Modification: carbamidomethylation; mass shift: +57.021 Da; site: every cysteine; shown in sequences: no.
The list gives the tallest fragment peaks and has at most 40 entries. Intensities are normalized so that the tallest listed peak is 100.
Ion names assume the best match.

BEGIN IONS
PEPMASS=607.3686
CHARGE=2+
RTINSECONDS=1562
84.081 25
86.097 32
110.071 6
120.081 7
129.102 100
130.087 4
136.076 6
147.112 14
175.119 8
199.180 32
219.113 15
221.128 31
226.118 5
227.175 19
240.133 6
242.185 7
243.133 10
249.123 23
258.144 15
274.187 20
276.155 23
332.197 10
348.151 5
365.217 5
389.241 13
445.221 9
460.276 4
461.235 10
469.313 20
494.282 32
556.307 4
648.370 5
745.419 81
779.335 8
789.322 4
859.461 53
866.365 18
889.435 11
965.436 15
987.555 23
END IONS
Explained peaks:
175.119 → y1 +R
648.370 → y6
745.419 → y7 +P
859.461 → y8 +N
987.555 → y9 +K
494.282 → y9 2+
227.175 → b2 +II
469.313 → b4 +KN
199.180 → a2
242.185 → internal IK
84.081 → imm(K-NH3)
86.097 → imm(L/I)
Leading candidate: IIKNPTTASLR - high
PTMs: none
Formula: C53H96N16O16
Precursor error: +3.0 ppm
Protein: NADH dehydrogenase [ubiquinone] 1 alpha subcomplex subunit 9, mitochondrial (100117594, A0A7M6W8F5)
Protein positions: 36-46
Order taken from the database: T6-L10

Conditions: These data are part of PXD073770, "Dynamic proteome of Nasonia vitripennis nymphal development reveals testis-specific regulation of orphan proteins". The sample analysed here came from Nasonia vitripennis. Protease used: trypsin. Tandem mass spectra were obtained on Q Exactive HF.